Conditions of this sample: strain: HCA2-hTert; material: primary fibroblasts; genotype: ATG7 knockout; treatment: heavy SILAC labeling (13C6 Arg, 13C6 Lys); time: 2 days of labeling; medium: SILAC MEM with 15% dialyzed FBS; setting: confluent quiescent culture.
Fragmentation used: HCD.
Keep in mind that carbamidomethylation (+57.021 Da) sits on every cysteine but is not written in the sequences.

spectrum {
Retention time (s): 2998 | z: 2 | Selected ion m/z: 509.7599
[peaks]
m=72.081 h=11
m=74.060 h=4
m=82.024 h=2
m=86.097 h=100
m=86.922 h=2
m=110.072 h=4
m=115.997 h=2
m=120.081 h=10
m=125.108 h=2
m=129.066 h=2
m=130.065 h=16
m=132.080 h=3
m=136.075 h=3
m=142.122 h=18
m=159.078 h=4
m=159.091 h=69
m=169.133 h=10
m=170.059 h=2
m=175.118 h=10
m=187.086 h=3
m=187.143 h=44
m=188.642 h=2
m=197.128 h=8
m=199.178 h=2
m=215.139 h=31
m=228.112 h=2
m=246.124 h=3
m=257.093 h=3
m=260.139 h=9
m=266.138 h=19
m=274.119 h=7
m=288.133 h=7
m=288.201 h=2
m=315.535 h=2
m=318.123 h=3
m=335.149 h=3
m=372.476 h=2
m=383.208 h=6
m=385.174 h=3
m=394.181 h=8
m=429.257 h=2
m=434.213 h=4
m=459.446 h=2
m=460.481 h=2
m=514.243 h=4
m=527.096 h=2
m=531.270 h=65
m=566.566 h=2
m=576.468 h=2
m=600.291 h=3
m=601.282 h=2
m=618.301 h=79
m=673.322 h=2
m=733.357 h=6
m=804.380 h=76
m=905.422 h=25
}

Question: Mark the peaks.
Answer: 175.12 [y1 +R], 335.15 [y2 +C], 434.21 [y3 +V], 531.27 [y4 +P], 266.14 [y4 2+], 618.30 [y5 +S], 804.38 [y6 +W], 905.42 [y7 +T], 215.14 [b2 +IT], 318.12 [y2-NH3], 514.24 [y4-NH3], 600.29 [y5-H2O], 394.18 [y6-NH3 2+], 197.13 [b2-H2O], 383.21 [b3-H2O], 187.14 [a2], 246.12 [int WS-CO], 260.14 [int TW-CO], 274.12 [int WS], 288.13 [int TW], 72.08 [V immonium], 74.06 [T immonium], 86.10 [L/I immonium], 159.09 [W immonium]

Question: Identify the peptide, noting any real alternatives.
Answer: {"ITWSPVCR": "99%"}

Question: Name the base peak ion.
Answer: Identity of m/z 86.097: L/I immonium - the immonium ion of leucine or isoleucine.